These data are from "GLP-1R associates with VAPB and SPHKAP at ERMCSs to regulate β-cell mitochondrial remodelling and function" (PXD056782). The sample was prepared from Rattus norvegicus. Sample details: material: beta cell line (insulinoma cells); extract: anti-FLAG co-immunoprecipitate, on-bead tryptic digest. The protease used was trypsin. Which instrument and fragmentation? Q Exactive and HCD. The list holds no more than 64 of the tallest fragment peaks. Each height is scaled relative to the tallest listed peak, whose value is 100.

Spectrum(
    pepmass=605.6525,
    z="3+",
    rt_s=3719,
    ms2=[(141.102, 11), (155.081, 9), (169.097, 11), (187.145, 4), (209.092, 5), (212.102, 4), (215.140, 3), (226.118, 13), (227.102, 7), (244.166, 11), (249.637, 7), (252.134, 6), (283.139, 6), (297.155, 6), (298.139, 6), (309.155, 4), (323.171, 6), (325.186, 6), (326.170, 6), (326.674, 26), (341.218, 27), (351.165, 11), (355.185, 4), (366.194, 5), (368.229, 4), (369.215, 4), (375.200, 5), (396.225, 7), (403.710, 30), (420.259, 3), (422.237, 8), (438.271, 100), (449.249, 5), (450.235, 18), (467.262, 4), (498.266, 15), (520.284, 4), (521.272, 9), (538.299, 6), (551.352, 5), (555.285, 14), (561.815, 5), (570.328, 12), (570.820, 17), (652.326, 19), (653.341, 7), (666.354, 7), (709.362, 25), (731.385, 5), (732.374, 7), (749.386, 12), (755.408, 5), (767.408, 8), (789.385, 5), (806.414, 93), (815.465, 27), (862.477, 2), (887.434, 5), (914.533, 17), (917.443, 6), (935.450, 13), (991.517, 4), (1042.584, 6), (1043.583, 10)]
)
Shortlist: {"QPAAVAQTLEPGPGPPER": "high, 99%"}
Modifications: none; Elemental formula: C79H127N23O26; Theoretical neutral mass: 1813.9323 Da; Error: +1.9 ppm; Explained intensity: 51%; Bonds covered: 12 of 17; Protein's organism: Rattus norvegicus
Annotated peaks:
498.266,y4
249.637,y4^2+
555.285,y5
326.674,y6^2+
709.362,y7
355.185,y7^2+
806.414,y8
403.710,y8^2+
935.450,y9
226.118,b2
297.155,b3
467.262,b5
538.299,b6
666.354,b7
767.408,b8
789.385,y8-17
917.443,y9-18
209.092,b2-17
351.165,b4-17
449.249,b5-18
450.235,b5-17
520.284,b6-18
521.272,b6-17
749.386,b8-18
862.477,b9-18
991.517,b10-18
155.081,int PG
187.145,int TL-28
212.102,int GPG
215.140,int TL
227.102,int EP
252.134,int PGP
309.155,int PGPG
Probable second peptide in the scan: APQVYTIPPPK (2+, m/z 605.85): b2 169.097, y2 244.166, y3 341.218, b4 396.225, y4 438.271, y5 551.352, y7 815.465, y8 914.533